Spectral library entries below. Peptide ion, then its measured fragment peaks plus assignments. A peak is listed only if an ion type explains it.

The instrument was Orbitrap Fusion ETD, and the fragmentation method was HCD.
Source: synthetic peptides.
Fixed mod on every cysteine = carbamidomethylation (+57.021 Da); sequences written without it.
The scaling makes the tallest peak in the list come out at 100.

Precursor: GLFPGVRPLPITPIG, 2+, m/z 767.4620
120.0810 25 imm(F)
143.1180 3 a2
171.1128 5 b2
183.1493 29 int. PL-CO
189.1234 6 y2
199.1076 3 int. TP
211.1441 30 int. PL
268.1653 3 y3-H2O
286.1761 100 y3
312.1920 6 int. PIT
318.1803 5 b3
387.2240 15 y4
517.8129 5 b10++
597.3613 4 y6
624.8755 3 b12++
673.4032 3 b13++
673.9053 3 b13++ iso1
727.4241 4 b7
909.5708 3 a9
937.5589 10 b9
1119.7025 7 a11
1147.7002 14 b11
1216.7438 16 y12
1220.7482 12 a12
1230.7390 12 b12-H2O
1248.7461 59 b12
Match probability: 0.99

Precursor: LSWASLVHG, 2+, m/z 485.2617
110.0714 24 imm(H)
159.0917 88 imm(W)
173.1285 45 a2
201.1233 34 b2
213.0982 100 y2
230.1292 9 int. WA-CO
237.1347 6 int. VH
246.1238 17 int. SW-CO
258.1218 8 int. WA
272.1610 5 int. ASL
274.1188 15 int. SW
312.1661 24 y3
345.1559 6 int. SWA
369.1928 17 b3-H2O
371.2288 7 int. ASLV
385.2011 11 y7++
425.2514 11 y4
437.2509 6 int. SLVH
440.2270 6 b4-H2O
512.2829 58 y5
527.2601 5 b5-H2O
565.3069 5 y6-H2O
583.3193 81 y6
769.3981 50 y7
838.4175 9 y8-H2O
856.4308 42 y8
Match probability: 0.99

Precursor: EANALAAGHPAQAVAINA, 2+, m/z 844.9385
110.0714 13 imm(H)
186.0870 16 y2-H2O
187.0710 36 y2-NH3
204.0979 78 y2
228.1337 16 int. IN
297.1206 13 b3-H2O
299.1710 25 y3-H2O
315.1271 21 b3
386.1656 14 b4
499.2536 13 b5
593.2954 26 b13-NH3++
601.7996 100 b13++
651.3381 39 b14++
678.3430 28 b15-NH3++
835.4075 14 b9
836.4149 39 precursor-NH3++
1031.5325 13 y11-NH3
1131.5614 13 b12
1202.5870 43 b13
1301.6560 31 b14
1372.6957 57 b15
1485.7911 13 b16
Match probability: 0.99